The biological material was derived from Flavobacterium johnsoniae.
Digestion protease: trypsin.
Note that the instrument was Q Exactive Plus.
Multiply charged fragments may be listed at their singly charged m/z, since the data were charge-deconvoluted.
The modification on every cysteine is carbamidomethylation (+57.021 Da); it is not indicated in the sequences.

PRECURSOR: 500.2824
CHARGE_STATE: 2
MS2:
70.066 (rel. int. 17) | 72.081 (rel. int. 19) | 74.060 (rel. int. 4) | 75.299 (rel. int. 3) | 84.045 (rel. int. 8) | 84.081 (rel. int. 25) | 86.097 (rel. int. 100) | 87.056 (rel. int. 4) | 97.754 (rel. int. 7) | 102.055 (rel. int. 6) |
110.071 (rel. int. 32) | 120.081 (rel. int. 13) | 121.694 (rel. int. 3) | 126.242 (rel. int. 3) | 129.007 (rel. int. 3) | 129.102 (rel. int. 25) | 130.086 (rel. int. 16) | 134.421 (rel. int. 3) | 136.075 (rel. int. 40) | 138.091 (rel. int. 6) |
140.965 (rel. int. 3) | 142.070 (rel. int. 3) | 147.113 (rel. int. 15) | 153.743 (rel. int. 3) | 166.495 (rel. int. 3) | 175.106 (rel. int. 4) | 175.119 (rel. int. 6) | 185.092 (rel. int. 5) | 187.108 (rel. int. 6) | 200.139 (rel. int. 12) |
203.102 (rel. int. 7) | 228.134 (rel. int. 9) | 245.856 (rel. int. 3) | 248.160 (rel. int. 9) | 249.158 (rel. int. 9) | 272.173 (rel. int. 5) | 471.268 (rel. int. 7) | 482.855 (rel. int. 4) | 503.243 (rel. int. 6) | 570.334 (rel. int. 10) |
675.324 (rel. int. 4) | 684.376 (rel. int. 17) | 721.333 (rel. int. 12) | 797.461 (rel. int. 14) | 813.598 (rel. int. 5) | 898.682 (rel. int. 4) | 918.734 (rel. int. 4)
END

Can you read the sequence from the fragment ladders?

Precursor: m/z 500.2824; charge: 2+; neutral mass: 998.550 Da.

y series | from C-terminus | start H2O + H+ (19.018):
y1 175.119: +156.101 = R
y2 272.173: +97.054 = P
y4 471.268: +199.095 = possibly A + Q (order not shown)
y5 570.334: +99.066 = V
y6 684.376: +114.042 = N
y7 797.461: +113.085 = L/I
From the final y ion to the whole peptide (MH+): 202.10 = possibly A + M, or T + T (order not shown)

The steps fix {202.10}LNV{199.095}PR, where a mass stands for residues that they leave open. Each L may be isoleucine.

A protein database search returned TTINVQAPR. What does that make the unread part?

The gap of 202.10 is TT, calculated 202.095.
The gap of 199.095 is QA, calculated 199.096.
Total: 998.551 Da calculated, 998.550 Da from the precursor.

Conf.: 0.99
Ions assigned:
175.119	y1
272.173	y2
471.268	y4
570.334	y5
684.376	y6
797.461	y7
203.102	b2
185.092	b2-H2O
74.060	a1
175.106	a2
200.139	int(IN-CO)
228.134	int(IN)
70.066	P immonium
72.081	V immonium
84.045	Q-NH3 immonium
86.097	L/I immonium
87.056	N immonium